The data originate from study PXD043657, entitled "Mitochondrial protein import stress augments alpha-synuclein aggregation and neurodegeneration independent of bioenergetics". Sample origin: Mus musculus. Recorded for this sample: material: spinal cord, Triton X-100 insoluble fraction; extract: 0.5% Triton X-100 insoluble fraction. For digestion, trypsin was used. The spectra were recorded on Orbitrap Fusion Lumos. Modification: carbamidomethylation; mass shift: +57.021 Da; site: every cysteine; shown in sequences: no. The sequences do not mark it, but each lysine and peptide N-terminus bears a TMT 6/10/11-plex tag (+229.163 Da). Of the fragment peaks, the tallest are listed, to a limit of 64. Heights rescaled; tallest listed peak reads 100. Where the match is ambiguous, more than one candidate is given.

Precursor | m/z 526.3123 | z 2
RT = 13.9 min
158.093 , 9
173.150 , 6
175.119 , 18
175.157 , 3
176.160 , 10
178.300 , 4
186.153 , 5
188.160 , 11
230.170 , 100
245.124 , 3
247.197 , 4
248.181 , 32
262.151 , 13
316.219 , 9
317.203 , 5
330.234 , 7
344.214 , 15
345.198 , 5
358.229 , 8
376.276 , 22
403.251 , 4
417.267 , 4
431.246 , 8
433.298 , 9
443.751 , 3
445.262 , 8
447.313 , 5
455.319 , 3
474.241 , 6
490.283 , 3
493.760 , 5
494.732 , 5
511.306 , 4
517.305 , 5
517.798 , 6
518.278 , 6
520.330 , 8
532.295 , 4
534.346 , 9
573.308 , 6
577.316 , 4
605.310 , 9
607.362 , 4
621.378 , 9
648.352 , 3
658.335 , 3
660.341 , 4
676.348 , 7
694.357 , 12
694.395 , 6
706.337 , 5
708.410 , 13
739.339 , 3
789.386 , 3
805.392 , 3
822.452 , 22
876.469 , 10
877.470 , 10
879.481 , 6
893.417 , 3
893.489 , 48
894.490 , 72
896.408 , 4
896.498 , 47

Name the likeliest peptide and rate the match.
GGSTSGK - 0.99

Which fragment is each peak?
230.170 is intact tag | 376.276 is y1 | 344.214 is b2 | 708.410 is y5 | 316.219 is a2 | 621.378 is y4 | 433.298 is y2 | 520.330 is y3 | 431.246 is b3 | 676.348 is b6 | 517.798 is p-NH3²⁺ | 517.305 is p-H2O²⁺ | 532.295 is b4 | 403.251 is a3 | 648.352 is a6 | 658.335 is b6-H2O
Probably co-isolated: DEVSESR/2 at m/z 525.77, with 175.119 is y1 | 262.151 is y2 | 474.241 is b2 | 573.308 is b3 | 660.341 is b4 | 706.337 is y6 | 789.386 is b5